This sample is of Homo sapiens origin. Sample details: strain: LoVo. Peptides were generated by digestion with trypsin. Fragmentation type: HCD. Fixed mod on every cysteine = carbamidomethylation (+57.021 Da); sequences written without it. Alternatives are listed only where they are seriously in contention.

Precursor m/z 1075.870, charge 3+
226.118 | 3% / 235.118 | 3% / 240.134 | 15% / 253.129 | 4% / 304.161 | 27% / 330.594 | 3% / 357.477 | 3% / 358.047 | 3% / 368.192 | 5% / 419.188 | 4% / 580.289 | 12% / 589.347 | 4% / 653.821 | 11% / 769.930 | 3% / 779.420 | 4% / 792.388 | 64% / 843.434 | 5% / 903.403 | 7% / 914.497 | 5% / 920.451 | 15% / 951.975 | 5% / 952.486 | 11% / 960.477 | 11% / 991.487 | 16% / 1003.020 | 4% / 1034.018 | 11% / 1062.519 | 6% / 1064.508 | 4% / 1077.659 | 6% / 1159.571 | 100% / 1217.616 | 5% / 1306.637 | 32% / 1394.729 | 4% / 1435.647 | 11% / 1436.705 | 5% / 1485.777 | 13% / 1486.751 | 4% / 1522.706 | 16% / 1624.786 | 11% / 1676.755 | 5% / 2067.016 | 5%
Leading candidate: EKPLIQHPIDSQVAM[Oxidation]SEFPAAQPLYDER - fairly high
Mods: oxidation on M15
Elemental formula: C143H221N37O46S
Protein match: Protein diaphanous homolog 2 (DIAPH2, O60879)
Taxon: Homo sapiens
Residues the ladder does not order: E1-M15, S16-E17, P23-Y25, E27-R28
Matched peaks: y2 304.161; y3 419.188; y6 792.388; y7 920.451; y8 991.487; y9 1062.519; y10 1159.571; y10++ 580.289; y11 1306.637; y11++ 653.821; y13 1522.706; b17++ 960.477; b18 2067.016; b18++ 1034.018; b22++ 1217.616; b2-H2O 240.134; b15-H2O++ 843.434; b17-NH3++ 951.975; QP internal 226.118; HP internal 235.118; PAAQ internal 368.192; PLIQH internal 589.347